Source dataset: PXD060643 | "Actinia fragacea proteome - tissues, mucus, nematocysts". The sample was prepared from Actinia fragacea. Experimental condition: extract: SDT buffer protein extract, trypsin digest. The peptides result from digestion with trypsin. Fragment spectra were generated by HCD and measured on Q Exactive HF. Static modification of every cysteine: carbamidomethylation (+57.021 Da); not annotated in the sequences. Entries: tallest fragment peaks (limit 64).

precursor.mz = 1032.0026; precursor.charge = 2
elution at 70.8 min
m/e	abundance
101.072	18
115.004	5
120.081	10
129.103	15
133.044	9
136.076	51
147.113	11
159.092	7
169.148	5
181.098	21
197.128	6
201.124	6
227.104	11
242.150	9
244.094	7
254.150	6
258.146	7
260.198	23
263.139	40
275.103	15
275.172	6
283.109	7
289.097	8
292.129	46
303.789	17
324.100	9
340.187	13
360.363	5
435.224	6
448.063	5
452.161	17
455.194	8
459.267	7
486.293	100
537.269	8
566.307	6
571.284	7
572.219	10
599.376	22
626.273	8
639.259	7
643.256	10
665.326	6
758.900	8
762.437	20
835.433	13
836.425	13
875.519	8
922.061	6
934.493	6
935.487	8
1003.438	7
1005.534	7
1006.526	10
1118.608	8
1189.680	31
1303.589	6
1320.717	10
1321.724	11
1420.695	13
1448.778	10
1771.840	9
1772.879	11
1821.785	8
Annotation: immonium Q 101.072; y1-18 129.103; immonium C(cam) 133.044; immonium Y 136.076; y1 147.113; int. PE 227.104; int. VSA 258.146; y2 260.198; b2-17 275.103; int. CQ 289.097; b2 292.129; int. YC 324.100; int. LPE 340.187; int. SALY 435.224; int. QYC 452.161; b3 455.194; y4 486.293; y5 599.376; y6 762.437; y7 875.519; y11 1189.680; y12 1320.717; y12 M+1 1321.724; y13 1448.778
Top candidate: YQYCQMGVSALYLPEIK (prob. 99%)
Mods: only the fixed ones
Intensity explained: 57%
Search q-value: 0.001
Source protein: Integrin alpha-6-like isoform X1 (LOC116297962, A0A6P8IBG7)
Neutral mass: 2061.991 Da